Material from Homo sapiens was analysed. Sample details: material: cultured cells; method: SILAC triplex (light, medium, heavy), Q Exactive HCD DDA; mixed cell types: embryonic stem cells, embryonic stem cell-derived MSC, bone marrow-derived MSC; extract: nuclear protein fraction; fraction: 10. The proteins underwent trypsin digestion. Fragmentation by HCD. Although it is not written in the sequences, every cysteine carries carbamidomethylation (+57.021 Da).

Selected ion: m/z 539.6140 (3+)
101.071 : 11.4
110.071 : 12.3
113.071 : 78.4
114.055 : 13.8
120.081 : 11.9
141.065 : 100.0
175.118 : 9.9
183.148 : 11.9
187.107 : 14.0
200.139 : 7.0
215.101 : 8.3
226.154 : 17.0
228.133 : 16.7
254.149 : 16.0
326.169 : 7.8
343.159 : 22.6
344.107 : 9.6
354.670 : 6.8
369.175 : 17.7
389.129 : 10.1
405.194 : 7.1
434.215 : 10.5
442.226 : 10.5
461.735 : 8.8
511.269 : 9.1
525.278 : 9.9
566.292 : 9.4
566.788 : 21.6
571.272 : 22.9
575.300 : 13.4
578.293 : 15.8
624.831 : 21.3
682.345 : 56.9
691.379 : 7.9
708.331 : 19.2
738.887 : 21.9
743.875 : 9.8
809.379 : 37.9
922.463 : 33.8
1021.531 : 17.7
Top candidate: (+43.01)-PIDVQVITHHMQR (99%)
Modifications: carbamylation on the N-terminus
Molecular formula: C69H113N23O20S
Calculated mass: 1615.8253 Da
Cleavages seen: 11 of 12
Protein match: Actin-related protein 3 (ACTR3, P61158)
Position in protein: 362-374
Taxon: Homo sapiens
Order not shown by the fragments: M11-Q12
Interpreted peaks: 141.065 is b1; 113.071 is a1; 682.345 is y11 2+; 809.379 is y6; 922.463 is y7; 571.272 is y4; 343.159 is int(DVQ); 738.887 is y12 2+; 566.788 is y9-NH3 2+; 624.831 is y10 2+; 708.331 is y5; 1021.531 is y8; 369.175 is b3; 226.154 is a2; 228.133 is int(VQ); 254.149 is b2; 578.293 is b5-H2O; 187.107 is int(DV-CO); 575.300 is y9 2+; 110.071 is imm(H); 101.071 is imm(Q); 434.215 is y3; 442.226 is int(DVQV); 175.118 is y1; 566.292 is y9-H2O 2+; 511.269 is y8 2+; 461.735 is y7 2+; 215.101 is int(DV); 405.194 is y6 2+; 200.139 is int(VQ-CO); 354.670 is y5 2+